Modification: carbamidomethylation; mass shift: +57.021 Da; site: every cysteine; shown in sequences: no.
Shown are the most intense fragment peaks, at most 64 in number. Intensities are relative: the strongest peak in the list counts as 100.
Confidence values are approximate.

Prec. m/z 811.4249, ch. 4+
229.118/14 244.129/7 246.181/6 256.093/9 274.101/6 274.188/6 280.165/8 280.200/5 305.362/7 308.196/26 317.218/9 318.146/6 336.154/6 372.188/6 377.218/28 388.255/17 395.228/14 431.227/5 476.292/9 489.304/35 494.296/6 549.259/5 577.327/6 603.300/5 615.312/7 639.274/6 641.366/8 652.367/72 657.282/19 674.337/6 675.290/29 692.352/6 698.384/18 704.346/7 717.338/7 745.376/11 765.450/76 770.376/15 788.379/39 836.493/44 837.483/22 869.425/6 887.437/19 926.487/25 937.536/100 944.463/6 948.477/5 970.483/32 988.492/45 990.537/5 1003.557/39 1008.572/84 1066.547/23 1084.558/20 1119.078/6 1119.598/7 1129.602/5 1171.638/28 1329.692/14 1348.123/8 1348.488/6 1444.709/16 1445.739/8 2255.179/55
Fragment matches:
mz,ion
246.181,y2 +VK
317.218,y3 +A
388.255,y4 +A
489.304,y5 +T
652.367,y6 +Y
765.450,y7 +L
836.493,y8 +A
937.536,y9 +T
1008.572,y10 +A
1171.638,y11 +Y
1329.692,y13 +GT
1444.709,y14 +D
2255.179,y22
372.188,b5
675.290,b8 +SSE
788.379,b9 +I
887.437,b10 +V
988.492,b11 +T
1119.078,y22-H2O++
1119.598,y22-NH3++
657.282,b8-H2O
770.376,b9-H2O
869.425,b10-H2O
970.483,b11-H2O
229.118,int(ID)
244.129,int(ATA)
256.093,int(DGT-H2O)
274.101,int(DGT)
308.196,int(PPI)
318.146,int(TYA-H2O)
336.154,int(TYA)
395.228,int(VTPP)
494.296,int(PPISV)
641.366,int(PPISVF)
Proposed peptide: AAAASSSEIVTPPISVFGIDGTYATALYTAAVK
Est. probability: 99%
Molecular formula: C147H232N34O48 | Theoretical neutral mass: 3241.6758 Da | Precursor mass error: -1.6 ppm | Bond coverage: 17 of 32 | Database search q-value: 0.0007 | Species: Verticillium dahliae | Precursor neutral mass: 3241.670 Da

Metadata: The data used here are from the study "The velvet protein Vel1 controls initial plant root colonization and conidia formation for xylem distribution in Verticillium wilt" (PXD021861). Source species: Verticillium dahliae JR2. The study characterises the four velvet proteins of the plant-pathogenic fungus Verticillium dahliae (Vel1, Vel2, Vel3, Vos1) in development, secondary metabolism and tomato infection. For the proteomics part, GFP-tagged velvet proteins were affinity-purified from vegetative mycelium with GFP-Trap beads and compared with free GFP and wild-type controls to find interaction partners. Sample conditions: strain: JR2; material: mycelium; medium: potato dextrose medium; time: 72 h growth; extract: GFP-Trap affinity pull-down. The digestion used trypsin. Spectra were acquired on Q Exactive HF. Fragment m/z values are singly charged equivalents where a charge could be assigned, and as recorded otherwise.